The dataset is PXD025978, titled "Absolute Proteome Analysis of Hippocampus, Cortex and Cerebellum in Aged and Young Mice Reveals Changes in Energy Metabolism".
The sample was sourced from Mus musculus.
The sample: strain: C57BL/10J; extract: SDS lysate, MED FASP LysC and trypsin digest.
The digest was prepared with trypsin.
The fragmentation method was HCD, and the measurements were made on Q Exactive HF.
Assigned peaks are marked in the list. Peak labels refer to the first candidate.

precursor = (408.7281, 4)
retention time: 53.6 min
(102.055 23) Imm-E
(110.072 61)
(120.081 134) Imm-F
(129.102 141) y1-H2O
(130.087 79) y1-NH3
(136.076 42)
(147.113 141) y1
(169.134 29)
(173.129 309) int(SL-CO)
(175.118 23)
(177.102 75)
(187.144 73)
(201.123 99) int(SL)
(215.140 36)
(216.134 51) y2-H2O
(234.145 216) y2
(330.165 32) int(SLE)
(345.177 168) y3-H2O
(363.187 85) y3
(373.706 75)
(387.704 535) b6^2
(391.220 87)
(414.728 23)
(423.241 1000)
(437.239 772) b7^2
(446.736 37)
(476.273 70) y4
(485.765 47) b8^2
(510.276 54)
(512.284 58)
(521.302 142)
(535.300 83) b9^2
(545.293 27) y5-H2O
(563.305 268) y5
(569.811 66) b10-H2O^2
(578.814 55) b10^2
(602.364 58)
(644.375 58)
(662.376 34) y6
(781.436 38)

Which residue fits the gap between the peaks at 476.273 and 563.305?
The gap comes to 87.032. The residue that fits is serine (S), residue mass 87.032.

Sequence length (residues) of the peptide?
Residues: 14.

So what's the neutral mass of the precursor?
(m/z − 1.00728) × 4 = 1630.883 Da.

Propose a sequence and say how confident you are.
#1 RAERFNVPVSLESK, probability 99%